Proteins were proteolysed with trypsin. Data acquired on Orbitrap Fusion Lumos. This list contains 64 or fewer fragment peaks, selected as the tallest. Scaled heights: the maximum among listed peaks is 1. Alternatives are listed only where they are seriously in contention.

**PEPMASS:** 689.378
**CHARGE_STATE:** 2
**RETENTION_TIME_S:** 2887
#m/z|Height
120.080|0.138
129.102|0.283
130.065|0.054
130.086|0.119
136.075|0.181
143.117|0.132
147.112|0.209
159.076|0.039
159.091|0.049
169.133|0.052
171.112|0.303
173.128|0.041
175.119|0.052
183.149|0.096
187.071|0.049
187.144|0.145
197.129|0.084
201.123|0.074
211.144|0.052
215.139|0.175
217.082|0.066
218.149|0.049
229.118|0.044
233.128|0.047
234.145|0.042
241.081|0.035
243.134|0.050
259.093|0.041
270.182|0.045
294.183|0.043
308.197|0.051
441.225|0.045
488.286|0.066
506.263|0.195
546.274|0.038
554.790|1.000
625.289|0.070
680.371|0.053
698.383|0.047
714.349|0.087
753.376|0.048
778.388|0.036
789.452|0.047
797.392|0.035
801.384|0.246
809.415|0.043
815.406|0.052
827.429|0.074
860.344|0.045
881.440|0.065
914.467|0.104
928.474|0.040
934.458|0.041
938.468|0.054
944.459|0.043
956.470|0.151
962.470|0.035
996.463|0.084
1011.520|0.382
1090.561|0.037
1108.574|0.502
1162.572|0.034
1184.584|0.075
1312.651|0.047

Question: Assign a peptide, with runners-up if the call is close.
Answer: AVVPPISM(ox)ATTFK [confident, 99%]

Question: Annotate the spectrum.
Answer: immonium F at 120.080; y(1)-18 at 129.102; y(1)-17 at 130.086; a(2) at 143.117; y(1) at 147.112; internal VP-28 at 169.133; b(2) at 171.112; internal IS-28 at 173.128; internal PI-28 at 183.149; internal VP at 197.129; internal IS at 201.123; internal PI at 211.144; b(3) at 270.182; y(2) at 294.183; internal PPI at 308.197; y(9)^2+ at 506.263; y(10)-17^2+ at 546.274; y(10)^2+ at 554.790; prec-18^2+ at 680.371; y(6) at 714.349; y(7) at 801.384; y(8) at 914.467; y(9) at 1011.520; y(10)-18 at 1090.561; y(10) at 1108.574

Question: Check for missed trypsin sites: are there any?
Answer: None were missed.

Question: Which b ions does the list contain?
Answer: b2 and b3.